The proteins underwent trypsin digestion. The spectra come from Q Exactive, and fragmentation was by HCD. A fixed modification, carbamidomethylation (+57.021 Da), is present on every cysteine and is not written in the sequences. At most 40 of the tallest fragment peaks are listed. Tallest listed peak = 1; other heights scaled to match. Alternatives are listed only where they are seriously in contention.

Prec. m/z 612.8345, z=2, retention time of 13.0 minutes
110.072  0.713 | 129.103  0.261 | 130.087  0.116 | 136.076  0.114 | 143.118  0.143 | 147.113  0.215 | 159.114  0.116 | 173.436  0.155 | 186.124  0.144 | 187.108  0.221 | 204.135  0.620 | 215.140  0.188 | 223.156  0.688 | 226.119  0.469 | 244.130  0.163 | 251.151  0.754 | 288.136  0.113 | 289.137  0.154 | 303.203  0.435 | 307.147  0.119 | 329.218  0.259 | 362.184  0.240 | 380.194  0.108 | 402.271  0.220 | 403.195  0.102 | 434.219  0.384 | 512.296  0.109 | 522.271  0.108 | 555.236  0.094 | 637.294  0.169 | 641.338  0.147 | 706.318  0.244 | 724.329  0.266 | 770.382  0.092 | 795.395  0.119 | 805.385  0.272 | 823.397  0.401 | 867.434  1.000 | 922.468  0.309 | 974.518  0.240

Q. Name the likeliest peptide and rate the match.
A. HLEAADSVVVGK (0.99)

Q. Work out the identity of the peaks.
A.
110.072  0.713 imm(H) | 129.103  0.261 y1-H2O | 130.087  0.116 y1-NH3 | 136.076  0.114 ? | 143.118  0.143 ? | 147.113  0.215 y1 | 159.114  0.116 ? | 173.436  0.155 ? | 186.124  0.144 y2-H2O | 187.108  0.221 y2-NH3 | 204.135  0.620 y2 | 215.140  0.188 ? | 223.156  0.688 a2 | 226.119  0.469 ? | 244.130  0.163 ? | 251.151  0.754 b2 | 288.136  0.113 ? | 289.137  0.154 ? | 303.203  0.435 y3 | 307.147  0.119 ? | 329.218  0.259 ? | 362.184  0.240 b3-H2O | 380.194  0.108 b3 | 402.271  0.220 y4 | 403.195  0.102 b8-H2O++ | 434.219  0.384 ? | 512.296  0.109 ? | 522.271  0.108 b5 | 555.236  0.094 ? | 637.294  0.169 b6 | 641.338  0.147 ? | 706.318  0.244 b7-H2O | 724.329  0.266 b7 | 770.382  0.092 ? | 795.395  0.119 ? | 805.385  0.272 b8-H2O | 823.397  0.401 b8 | 867.434  1.000 ? | 922.468  0.309 b9 | 974.518  0.240 y10

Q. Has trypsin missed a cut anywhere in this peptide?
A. Missed sites: 0.

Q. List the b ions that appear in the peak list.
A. b2, b3, b5, b6, b7, b8 and b9.